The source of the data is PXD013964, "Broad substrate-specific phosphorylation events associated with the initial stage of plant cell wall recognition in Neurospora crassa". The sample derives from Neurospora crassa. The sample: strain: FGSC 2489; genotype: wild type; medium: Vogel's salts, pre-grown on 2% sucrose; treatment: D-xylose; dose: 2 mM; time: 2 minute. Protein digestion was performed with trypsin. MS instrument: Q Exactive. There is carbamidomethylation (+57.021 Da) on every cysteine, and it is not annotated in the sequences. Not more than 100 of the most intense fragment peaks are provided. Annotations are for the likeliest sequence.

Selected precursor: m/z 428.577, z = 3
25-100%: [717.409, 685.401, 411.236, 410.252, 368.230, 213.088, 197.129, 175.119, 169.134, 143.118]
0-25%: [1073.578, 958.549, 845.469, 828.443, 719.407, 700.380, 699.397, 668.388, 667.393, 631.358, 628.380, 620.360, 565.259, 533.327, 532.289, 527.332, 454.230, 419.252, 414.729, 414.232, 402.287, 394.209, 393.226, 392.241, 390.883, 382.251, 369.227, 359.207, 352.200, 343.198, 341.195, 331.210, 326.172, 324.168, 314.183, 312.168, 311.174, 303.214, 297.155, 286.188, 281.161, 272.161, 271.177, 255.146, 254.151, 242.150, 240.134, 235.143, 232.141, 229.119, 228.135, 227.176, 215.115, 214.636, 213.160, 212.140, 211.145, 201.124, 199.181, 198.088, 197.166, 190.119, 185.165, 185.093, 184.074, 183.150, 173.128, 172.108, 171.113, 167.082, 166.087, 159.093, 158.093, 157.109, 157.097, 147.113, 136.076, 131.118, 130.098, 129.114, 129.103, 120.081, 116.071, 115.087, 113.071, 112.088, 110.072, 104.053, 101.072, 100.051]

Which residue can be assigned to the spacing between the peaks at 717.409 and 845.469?
The gap amounts to 128.060; the matching residue is glutamine (Q) at residue mass 128.059.

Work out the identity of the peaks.
175.119 [y1], 303.214 [y2], 402.287 [y3], 533.327 [y4], 620.360 [y5], 717.409 [y6], 359.207 [y6 2+], 845.469 [y7], 958.549 [y8], 1073.578 [y9], 390.883 [y10 3+], 211.145 [b2], 326.172 [b3], 157.109 [y1-H2O], 158.093 [y1-NH3], 286.188 [y2-NH3], 699.397 [y6-H2O], 700.380 [y6-NH3], 828.443 [y7-NH3], 414.232 [y7-H2O 2+], 414.729 [y7-NH3 2+], 183.150 [a2], 454.230 [internal PDLQ], 101.072 [imm Q], 104.053 [imm M], 112.088 [imm R-NH3], 129.114 [imm R]

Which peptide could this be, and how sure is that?
1) IPDLQPSMVKR, 0.99